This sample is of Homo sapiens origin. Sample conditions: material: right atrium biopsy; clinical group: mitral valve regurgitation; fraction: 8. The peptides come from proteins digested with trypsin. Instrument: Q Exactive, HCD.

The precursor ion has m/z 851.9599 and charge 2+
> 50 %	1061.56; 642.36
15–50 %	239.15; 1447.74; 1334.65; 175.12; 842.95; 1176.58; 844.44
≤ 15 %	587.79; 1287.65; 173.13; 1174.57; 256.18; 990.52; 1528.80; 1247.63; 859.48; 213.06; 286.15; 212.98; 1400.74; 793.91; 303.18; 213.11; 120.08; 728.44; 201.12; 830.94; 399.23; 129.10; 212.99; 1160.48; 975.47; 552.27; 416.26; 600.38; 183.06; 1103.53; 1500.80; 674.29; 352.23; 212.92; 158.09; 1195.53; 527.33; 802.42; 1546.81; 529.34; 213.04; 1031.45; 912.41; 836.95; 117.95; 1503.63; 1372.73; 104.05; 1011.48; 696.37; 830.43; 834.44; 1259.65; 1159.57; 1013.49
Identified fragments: {"y1 +R": 175.12, "y3 +GA": 303.18, "y4 +L": 416.26, "y5 +L": 529.34, "y6 +A": 600.38, "y7 +Q": 728.44, "y8 +M": 859.48, "y9 +M": 990.52, "y10 +A": 1061.56, "y11 +D": 1176.58, "y12 +A": 1247.63, "y13 +S": 1334.65, "y14 +I": 1447.74, "y15++ +R": 802.42, "b2 +VR": 256.18, "b5 +ISA": 527.33, "b6 +D": 642.36, "b8 +AM": 844.44, "b9 +M": 975.47, "b10 +Q": 1103.53, "b10++": 552.27, "b11 +A": 1174.57, "b11++": 587.79, "b12 +L": 1287.65, "b13 +L": 1400.74, "b15 +GA": 1528.80, "y1-NH3": 158.09, "y3-NH3": 286.15, "y4-NH3": 399.23, "y11-NH3": 1159.57, "y15-NH3++": 793.91, "b2-NH3": 239.15, "b3-NH3": 352.23, "b7-NH3": 696.37, "a12": 1259.65, "a15": 1500.80, "precursor-H2O++": 842.95, "int(IS-CO)": 173.13, "int(IS)": 201.12, "M immonium": 104.05}
Peptide matches:
#1 VRISADAMMQALLGAR | 99%
Elemental formula: C71H127N23O21S2 | Monoisotopic mass: 1701.9018 Da | Matched intensity: 83% | Taxon: Homo sapiens | Observed mass: 1701.905 Da